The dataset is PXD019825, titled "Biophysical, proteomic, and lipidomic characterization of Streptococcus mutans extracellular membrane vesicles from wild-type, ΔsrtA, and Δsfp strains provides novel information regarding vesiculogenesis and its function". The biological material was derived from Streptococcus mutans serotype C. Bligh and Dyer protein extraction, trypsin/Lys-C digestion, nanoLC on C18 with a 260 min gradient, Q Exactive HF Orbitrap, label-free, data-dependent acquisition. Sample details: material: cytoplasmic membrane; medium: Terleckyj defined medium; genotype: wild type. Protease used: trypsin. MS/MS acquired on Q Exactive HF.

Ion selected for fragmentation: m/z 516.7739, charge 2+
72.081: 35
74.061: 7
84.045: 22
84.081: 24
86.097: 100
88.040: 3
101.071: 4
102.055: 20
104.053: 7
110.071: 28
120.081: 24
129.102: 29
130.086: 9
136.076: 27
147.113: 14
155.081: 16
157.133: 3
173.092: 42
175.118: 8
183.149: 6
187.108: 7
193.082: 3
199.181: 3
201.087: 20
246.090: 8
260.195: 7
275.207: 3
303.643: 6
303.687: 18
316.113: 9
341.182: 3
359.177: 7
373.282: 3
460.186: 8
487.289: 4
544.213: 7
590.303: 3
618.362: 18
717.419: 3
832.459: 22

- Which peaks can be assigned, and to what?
  147.11 [y1 +K], 260.20 [y2 +L], 373.28 [y3 +L], 618.36 [y5 +MN], 832.46 [y7 +DV], 201.09 [b2 +AE], 316.11 [b3 +D], 129.10 [y1-H2O], 130.09 [y1-NH3], 173.09 [a2], 246.09 [internal MN], 359.18 [internal MNL], 460.19 [internal DVMN], 72.08 [imm. V], 84.05 [imm. E-H2O], 84.08 [imm. K-NH3], 86.10 [imm. L/I], 88.04 [imm. D], 102.06 [imm. E], 104.05 [imm. M]

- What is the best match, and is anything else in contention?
  * AEDVMNLLK (prob. 0.99)

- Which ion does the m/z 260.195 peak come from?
  Assignment for m/z 260.195: y2, i.e. the last 2 residues (LK), charge 1+.

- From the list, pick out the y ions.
  y1, y2, y3, y5 and y7.